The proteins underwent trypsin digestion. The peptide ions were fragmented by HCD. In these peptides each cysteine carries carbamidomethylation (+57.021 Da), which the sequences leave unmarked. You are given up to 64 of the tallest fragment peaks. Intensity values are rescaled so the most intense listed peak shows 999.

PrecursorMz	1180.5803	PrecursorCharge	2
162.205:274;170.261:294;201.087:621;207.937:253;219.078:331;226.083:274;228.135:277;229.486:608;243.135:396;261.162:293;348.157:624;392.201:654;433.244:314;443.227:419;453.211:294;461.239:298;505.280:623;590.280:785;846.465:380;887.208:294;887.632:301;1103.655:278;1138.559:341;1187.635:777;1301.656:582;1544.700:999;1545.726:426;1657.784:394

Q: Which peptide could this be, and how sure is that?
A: EAFIELLNEYYENNILNMK
Certainty: 99%

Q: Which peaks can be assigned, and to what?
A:
  1544.700 y12
  590.280 b5
  392.201 y3
  348.157 b3
  505.280 y4
  201.087 b2
  443.227 b4-18
  243.135 int(IE)
  1657.784 y13
  846.465 y7
  1138.559 y9
  433.244 a4
  461.239 b4
  261.162 int(FI)
  228.135 int(LN)

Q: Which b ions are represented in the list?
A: b2, b3, b4 and b5.

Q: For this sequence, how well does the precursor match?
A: Expected m/z 1180.5776; deviation +2.3 ppm.

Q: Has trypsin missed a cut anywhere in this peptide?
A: No missed sites.